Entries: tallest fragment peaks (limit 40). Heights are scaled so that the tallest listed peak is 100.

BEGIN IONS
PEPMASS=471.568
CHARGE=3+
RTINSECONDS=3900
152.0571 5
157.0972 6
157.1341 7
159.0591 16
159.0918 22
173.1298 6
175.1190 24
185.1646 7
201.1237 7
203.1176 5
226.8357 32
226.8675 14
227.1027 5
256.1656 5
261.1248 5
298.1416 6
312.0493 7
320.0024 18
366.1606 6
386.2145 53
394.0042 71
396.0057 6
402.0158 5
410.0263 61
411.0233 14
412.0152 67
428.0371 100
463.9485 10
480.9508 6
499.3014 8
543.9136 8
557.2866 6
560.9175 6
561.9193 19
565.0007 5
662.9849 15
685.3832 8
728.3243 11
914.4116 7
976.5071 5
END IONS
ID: APMHYQWLPNR (secure)
Modifications: none
Monoisotopic mass: 1411.6819 Da
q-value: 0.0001
Observed mass: 1411.682 Da
Order not shown by the fragments: A1-M3, Y5-Q6, P9-N10
Ions assigned:
Imm-W	159.09
y1	175.12
int PMH	366.16
y3	386.21
y4	499.30
y8++	557.29
y5	685.38
b6	728.32
b7	914.41
y7	976.51

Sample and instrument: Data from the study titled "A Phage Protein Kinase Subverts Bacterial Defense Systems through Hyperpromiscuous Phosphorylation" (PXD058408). Sample source (organism): Escherichia coli. Experimental condition: material: cells. The proteins underwent trypsin digestion. Peptide fragmentation: HCD.